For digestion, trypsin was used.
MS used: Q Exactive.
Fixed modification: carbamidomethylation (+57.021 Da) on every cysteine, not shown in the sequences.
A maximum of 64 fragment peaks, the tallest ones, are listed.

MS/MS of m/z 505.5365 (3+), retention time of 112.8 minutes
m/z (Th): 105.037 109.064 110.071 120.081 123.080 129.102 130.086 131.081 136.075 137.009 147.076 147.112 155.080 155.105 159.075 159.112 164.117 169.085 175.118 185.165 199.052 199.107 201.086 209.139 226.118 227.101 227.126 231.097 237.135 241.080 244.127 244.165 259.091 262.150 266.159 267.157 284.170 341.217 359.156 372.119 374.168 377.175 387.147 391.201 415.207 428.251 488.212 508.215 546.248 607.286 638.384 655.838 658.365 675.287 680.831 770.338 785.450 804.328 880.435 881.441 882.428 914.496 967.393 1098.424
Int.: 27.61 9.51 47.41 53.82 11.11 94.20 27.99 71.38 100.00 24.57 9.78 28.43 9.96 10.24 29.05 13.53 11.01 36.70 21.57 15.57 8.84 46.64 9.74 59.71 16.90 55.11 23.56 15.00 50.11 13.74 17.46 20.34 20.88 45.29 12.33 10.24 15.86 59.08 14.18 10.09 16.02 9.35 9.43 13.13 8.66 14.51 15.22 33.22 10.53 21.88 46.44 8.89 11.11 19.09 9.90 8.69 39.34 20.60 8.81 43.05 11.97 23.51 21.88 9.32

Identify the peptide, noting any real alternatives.
SAEEMYEEMMHK, high, 99%

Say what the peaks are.
110.071 → H immonium
129.102 → y1-H2O
130.086 → y1-NH3
131.081 → a2
136.075 → Y immonium
147.112 → y1
159.075 → b2
266.159 → y2-H2O
284.170 → y2
415.207 → y3
546.248 → y4
675.287 → y5
804.328 → y6
967.393 → y7
1098.424 → y8

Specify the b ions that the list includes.
b2.

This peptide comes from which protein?
Protein piccolo (PCLO, F7HKA9, Macaca mulatta), residues 1891 to 1902 (shared; other genes: 1).

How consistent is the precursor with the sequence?
theoretical_mz=505.5369; error=-0.7 ppm.

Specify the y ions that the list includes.
y1, y2, y3, y4, y5, y6, y7 and y8.